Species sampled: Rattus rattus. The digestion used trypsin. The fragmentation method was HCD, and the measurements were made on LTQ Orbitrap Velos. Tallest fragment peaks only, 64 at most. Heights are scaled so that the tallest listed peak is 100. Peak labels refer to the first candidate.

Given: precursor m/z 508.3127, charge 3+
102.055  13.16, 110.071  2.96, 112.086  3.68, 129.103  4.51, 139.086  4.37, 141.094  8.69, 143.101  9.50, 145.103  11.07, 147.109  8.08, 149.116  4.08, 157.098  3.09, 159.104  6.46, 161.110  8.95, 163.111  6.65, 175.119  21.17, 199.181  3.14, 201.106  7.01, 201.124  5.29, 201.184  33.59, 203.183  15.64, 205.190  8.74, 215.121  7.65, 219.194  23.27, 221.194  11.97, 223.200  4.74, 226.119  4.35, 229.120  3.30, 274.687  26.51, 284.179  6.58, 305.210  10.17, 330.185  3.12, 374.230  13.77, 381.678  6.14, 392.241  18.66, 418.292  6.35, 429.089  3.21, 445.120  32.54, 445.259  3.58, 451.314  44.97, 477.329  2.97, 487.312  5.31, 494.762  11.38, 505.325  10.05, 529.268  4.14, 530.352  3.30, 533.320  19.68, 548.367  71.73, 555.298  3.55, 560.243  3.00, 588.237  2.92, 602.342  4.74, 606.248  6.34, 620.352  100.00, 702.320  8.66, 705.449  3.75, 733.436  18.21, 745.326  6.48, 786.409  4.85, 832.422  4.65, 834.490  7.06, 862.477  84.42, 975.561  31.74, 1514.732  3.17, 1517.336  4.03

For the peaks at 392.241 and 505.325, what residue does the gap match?
Measured gap 113.084 versus residue mass 113.084: a match to leucine or isoleucine (L/I).

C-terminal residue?
Lysine, symbol K.

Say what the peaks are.
451.314 -> y1 | 548.367 -> y2 | 274.687 -> y2++ | 392.241 -> b1 | 505.325 -> b2 | 620.352 -> b3 | 733.436 -> b4 | 862.477 -> b5 | 975.561 -> b6 | 530.352 -> y2-H2O | 487.312 -> b2-H2O | 602.342 -> b3-H2O | 477.329 -> a2 | 705.449 -> a4 | 834.490 -> a5 | 201.124 -> int LD-CO | 229.120 -> int LD | 102.055 -> immonium E | 305.210 -> tag ion

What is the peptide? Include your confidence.
[+304.2054]-SLDLEIPK[+304.2054]
Confidence: 99%
Runners-up: none

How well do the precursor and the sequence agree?
Taking 508.3149 as the calculated m/z, the error equals -4.3 ppm.

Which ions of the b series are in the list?
b1, b2, b3, b4, b5 and b6.